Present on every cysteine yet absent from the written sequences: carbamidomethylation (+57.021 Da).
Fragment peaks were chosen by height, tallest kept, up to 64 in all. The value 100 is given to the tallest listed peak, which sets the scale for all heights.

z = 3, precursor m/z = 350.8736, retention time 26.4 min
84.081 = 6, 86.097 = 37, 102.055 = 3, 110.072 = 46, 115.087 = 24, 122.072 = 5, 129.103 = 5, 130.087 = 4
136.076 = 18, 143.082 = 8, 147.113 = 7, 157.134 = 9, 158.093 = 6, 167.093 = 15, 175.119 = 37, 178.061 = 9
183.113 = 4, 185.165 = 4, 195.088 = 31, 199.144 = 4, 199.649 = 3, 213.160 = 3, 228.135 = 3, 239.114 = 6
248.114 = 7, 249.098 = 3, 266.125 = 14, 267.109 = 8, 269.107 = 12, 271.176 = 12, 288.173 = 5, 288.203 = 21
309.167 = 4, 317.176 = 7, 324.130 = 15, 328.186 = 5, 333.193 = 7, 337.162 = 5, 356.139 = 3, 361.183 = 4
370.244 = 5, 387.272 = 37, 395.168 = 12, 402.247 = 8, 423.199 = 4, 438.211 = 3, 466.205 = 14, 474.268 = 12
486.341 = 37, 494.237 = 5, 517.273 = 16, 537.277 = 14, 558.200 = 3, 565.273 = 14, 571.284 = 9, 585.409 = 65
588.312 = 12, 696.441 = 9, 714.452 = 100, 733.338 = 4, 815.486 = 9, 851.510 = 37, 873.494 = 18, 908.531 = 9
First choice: AAGHEVVVLR
Match confidence: 99%
Modified residues: none
Precursor error: +0.8 ppm
Intensity explained: 76%
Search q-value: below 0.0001
Protein: 4-phosphoerythronate dehydrogenase (pdxB, A0A0B7GX89)
Location: 43-52
Measured neutral mass: 1049.599 Da
Order not fixed by the main ion series: none
Peak assignments: 175.119 -> y(1), 288.203 -> y(2), 387.272 -> y(3), 486.341 -> y(4), 585.409 -> y(5), 714.452 -> y(6), 851.510 -> y(7), 908.531 -> y(8), 143.082 -> b(2), 337.162 -> b(4), 466.205 -> b(5), 565.273 -> b(6), 158.093 -> y(1)-NH3, 271.176 -> y(2)-NH3, 370.244 -> y(3)-NH3, 696.441 -> y(6)-H2O, 115.087 -> a(2), 309.167 -> a(4), 438.211 -> a(5), 537.277 -> a(6), 167.093 -> internal-GH-CO, 185.165 -> internal-VL-CO, 195.088 -> internal-GH, 199.144 -> internal-VV, 213.160 -> internal-VL, 239.114 -> internal-HE-CO, 249.098 -> internal-HE-H2O, 266.125 -> internal-AGH, 267.109 -> internal-HE, 324.130 -> internal-GHE, 328.186 -> internal-EVV, 395.168 -> internal-AGHE, 423.199 -> internal-GHEV, 86.097 -> immonium L/I, 102.055 -> immonium E, 110.072 -> immonium H

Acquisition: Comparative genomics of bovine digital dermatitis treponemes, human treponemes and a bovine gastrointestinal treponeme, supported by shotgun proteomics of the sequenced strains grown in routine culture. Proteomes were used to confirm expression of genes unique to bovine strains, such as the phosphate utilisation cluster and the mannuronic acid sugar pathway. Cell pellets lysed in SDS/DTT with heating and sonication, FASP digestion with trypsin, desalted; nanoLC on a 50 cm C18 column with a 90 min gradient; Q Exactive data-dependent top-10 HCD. Sample details: organism: Treponema phagedenis; material: cell pellet. Protease used: trypsin. Acquired on Q Exactive.